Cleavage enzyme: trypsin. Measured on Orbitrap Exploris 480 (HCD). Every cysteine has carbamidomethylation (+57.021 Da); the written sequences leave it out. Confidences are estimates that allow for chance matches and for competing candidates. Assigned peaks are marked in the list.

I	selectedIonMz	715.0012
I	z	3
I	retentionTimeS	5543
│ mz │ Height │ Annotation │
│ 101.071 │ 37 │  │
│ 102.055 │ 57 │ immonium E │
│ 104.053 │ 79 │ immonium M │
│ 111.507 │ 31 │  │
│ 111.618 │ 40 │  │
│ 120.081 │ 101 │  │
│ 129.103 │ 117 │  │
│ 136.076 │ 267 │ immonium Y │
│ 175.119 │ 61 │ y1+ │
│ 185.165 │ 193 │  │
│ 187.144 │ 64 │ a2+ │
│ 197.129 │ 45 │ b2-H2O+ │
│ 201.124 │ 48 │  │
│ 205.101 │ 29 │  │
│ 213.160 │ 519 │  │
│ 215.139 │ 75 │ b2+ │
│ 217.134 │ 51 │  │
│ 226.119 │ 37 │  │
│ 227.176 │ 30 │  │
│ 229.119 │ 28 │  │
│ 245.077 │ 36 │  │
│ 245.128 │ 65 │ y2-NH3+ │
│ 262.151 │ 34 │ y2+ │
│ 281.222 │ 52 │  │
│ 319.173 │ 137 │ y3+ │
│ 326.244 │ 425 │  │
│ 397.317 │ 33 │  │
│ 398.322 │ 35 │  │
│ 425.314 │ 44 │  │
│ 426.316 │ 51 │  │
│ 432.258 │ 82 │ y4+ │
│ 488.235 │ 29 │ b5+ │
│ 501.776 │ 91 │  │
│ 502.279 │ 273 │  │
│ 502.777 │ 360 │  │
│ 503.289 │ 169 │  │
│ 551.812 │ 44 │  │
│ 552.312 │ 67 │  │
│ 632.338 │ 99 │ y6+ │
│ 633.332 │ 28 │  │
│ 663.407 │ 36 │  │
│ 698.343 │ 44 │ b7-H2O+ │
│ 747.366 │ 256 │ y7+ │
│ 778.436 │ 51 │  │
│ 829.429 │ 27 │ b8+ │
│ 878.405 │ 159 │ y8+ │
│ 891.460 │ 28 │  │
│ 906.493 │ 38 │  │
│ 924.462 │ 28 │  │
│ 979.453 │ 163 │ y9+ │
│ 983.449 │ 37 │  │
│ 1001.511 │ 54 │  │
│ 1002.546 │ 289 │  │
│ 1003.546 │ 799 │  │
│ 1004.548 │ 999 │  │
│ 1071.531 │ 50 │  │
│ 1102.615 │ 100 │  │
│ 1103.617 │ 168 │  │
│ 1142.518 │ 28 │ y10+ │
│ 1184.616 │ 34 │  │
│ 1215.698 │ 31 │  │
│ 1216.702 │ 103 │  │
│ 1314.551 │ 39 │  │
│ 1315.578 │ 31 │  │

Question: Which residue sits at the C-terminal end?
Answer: Residue: arginine (R).

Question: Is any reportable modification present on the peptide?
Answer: None.

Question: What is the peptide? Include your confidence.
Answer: ITADSLDLDGYTMDEALGSR, probability 99%